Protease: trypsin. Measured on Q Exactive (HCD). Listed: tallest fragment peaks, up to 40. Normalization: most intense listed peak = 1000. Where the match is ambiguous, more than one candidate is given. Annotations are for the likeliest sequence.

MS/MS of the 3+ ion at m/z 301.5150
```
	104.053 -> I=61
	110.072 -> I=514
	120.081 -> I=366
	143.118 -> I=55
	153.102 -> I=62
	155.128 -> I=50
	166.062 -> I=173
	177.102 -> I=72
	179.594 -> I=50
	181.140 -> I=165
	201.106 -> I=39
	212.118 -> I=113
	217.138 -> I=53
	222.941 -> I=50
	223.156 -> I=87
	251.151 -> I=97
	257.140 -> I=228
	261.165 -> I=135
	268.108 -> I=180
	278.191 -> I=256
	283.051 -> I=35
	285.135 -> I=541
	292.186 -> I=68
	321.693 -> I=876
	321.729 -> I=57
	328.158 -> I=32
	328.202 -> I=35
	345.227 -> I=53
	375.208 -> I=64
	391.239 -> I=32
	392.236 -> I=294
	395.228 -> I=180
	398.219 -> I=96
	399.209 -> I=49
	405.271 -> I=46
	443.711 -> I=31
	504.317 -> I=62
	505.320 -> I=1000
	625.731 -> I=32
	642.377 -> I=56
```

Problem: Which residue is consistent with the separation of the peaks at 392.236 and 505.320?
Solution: Subtraction gives 113.084, which matches the residue mass of leucine or isoleucine (L/I) (113.084).

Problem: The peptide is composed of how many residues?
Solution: 7 amino acid residues.

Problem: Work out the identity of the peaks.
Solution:
110.072,H immonium
120.081,F immonium
181.140,y(1)
223.156,HI-CO internal
251.151,HI internal
257.140,FH-CO internal
278.191,y(2)
285.135,FH internal
321.693,y(5)++
375.208,y(3)-NH3
392.236,y(3)
395.228,y(6)++
398.219,b(3)
505.320,y(4)
642.377,y(5)

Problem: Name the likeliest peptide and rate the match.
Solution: IFHINPR(+6) - 0.99